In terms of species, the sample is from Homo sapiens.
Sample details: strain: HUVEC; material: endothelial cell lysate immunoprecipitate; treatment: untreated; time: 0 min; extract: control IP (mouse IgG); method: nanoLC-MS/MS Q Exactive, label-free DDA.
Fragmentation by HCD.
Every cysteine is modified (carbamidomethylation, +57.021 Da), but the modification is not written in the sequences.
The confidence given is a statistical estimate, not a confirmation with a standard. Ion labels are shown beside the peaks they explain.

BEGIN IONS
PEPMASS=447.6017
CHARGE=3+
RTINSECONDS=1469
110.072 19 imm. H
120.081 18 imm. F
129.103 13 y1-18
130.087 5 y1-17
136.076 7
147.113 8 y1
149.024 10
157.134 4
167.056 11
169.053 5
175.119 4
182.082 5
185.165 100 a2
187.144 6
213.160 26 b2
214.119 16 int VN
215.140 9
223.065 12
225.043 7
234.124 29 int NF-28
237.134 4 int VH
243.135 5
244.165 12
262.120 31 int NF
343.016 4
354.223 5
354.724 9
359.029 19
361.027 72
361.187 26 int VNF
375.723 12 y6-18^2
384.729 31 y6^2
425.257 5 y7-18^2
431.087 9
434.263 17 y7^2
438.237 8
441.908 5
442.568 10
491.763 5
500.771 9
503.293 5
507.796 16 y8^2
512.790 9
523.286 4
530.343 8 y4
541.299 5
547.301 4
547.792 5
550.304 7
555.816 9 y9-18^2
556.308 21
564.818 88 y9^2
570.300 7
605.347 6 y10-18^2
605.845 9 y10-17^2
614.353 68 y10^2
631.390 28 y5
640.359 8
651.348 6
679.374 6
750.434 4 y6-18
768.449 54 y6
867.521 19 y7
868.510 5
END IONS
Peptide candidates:
1. IVNFVHTNLRK, probability 0.99
Modifications: none; Chemical formula: C61H101N19O15; Monoisotopic mass: 1339.7725 Da; Mass error: +8.1 ppm; Intensity explained: 66%; Protein match: Large ribosomal subunit protein uL4 (RPL4, P36578); Residues the ladder does not order: N8-R10